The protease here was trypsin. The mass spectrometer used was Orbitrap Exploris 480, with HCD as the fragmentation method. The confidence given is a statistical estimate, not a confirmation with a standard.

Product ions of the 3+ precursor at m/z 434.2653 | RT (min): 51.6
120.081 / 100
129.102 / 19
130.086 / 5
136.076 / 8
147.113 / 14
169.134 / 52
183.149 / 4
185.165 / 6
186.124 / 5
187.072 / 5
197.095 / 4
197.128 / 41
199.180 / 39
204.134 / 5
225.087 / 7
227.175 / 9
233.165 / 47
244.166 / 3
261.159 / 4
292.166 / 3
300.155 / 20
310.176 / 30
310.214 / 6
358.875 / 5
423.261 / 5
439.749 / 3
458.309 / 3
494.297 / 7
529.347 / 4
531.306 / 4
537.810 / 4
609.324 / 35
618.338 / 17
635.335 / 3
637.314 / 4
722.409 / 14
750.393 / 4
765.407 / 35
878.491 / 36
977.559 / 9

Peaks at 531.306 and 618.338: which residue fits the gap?
The residue mass of serine (S) is 87.032, which matches the gap of 87.032.

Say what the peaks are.
- 120.081: Imm-F
- 129.102: y1-H2O
- 130.086: y1-NH3
- 147.113: y1
- 169.134: PV-CO internal
- 197.128: PV internal
- 199.180: a2
- 227.175: b2
- 233.165: IF-CO internal
- 244.166: y2
- 261.159: IF internal
- 310.214: IPV internal
- 358.875: y9(3+)
- 439.749: y7(2+)
- 531.306: y4
- 537.810: y9(2+)
- 618.338: y5
- 765.407: y6
- 878.491: y7
- 977.559: y8

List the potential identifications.
IIPVIFSMRPK
Estimated confidence: high, 99%